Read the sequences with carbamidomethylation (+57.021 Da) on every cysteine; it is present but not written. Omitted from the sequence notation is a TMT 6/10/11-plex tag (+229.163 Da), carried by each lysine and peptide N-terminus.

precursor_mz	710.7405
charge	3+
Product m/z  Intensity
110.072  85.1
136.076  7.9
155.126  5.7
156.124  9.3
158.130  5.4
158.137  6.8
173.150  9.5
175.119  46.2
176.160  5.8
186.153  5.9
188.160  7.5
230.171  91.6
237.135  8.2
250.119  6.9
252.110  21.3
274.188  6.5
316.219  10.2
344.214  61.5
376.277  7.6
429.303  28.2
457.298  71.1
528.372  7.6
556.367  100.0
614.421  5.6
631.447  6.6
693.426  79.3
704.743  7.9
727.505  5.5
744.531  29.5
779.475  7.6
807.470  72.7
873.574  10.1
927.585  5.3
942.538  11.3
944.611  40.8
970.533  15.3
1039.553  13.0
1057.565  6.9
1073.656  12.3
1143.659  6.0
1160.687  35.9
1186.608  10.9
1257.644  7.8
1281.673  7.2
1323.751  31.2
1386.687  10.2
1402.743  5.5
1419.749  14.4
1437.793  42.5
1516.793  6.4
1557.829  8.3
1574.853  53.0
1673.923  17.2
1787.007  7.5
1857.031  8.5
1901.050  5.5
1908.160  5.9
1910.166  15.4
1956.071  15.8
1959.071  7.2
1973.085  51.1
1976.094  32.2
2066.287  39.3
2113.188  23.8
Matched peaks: 175.12 y1 +R, 274.19 y2 +V, 631.45 y3 +K, 744.53 y4 +I, 873.57 y5 +E, 944.61 y6 +A, 1073.66 y7 +E, 1160.69 y8 +S, 1323.75 y9 +Y, 1437.79 y10 +N, 1574.85 y11 +H, 1673.92 y12 +V, 1787.01 y13 +I, 344.21 b1 +N, 457.30 b2 +I, 556.37 b3 +V, 693.43 b4 +H, 807.47 b5 +N, 970.53 b6 +Y, 1057.57 b7 +S, 1186.61 b8 +E, 1257.64 b9 +A, 1386.69 b10 +E, 1857.03 b12 +IK, 614.42 y3-NH3, 727.51 y4-NH3, 927.59 y6-NH3, 1143.66 y8-NH3, 1557.83 y11-NH3, 1039.55 b7-H2O, 316.22 a1, 429.30 a2, 528.37 a3, 779.48 a5, 942.54 a6, 704.74 precursor-H2O³⁺, 237.14 internal-VH, 252.11 internal-HN, 110.07 immonium H, 136.08 immonium Y, 230.17 whole tag
What it could be:
  NIVHNYSEAEIKVR	confident
PTMs: only the fixed ones
Precursor error: -0.1 ppm
Matched intensity: 79%
Cleavages seen: 13 of 13
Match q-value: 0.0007
Neutral mass: 2129.200 Da
Order taken from the database: none

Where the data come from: The sample is from Homo sapiens. Experimental condition: strain: iPSC line with NKX2-1 GFP and SFTPC tdTomato reporters; material: iPSC-derived alveolar epithelial type 2 cells; genotype: doxycycline-inducible KRAS G12D in AAVS1; extract: whole proteome; tmt mix: doxycycline vs vehicle. Enzyme: trypsin. The spectra were recorded on Q Exactive HF-X. Charge deconvolution was applied to those fragments whose charge was readable.